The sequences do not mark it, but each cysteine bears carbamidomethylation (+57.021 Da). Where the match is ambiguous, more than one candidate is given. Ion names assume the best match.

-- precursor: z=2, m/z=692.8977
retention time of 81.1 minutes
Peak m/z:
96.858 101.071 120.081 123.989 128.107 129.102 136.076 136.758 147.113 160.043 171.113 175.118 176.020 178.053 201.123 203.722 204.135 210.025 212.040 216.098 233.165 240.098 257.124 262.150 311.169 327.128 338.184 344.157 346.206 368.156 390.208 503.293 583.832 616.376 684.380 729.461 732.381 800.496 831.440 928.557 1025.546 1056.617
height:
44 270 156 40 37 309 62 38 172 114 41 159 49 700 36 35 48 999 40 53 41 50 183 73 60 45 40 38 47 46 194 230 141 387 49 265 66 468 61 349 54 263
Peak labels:
imm(Q): 101.071
y1: 175.118
b2: 201.123
SQ internal: 216.098
QQ internal: 257.124
y2: 262.150
b3-H2O: 311.169
SQQ internal: 344.157
y3: 390.208
y4: 503.293
y10-H2O^2: 583.832
y5: 616.376
p-NH3^2: 684.380
y6: 729.461
y7: 800.496
y8: 928.557
y9: 1056.617
Proposed peptide: ISQQQALLLQSR
Match confidence: very high
PTMs: none | Monoisotopic mass: 1383.7834 Da | Explained intensity: 49% | Backbone bonds with an ion: 10 of 11 | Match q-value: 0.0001 | From protein: Syntaxin-21 (SYP21, Q39233) | Residues: 160-171 | Observed mass: 1383.781 Da

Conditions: Species sampled: Arabidopsis thaliana. Recorded for this sample: strain: Col-0; material: flower buds. Enzyme used for proteolysis: trypsin. The mass spectrometer was Q Exactive.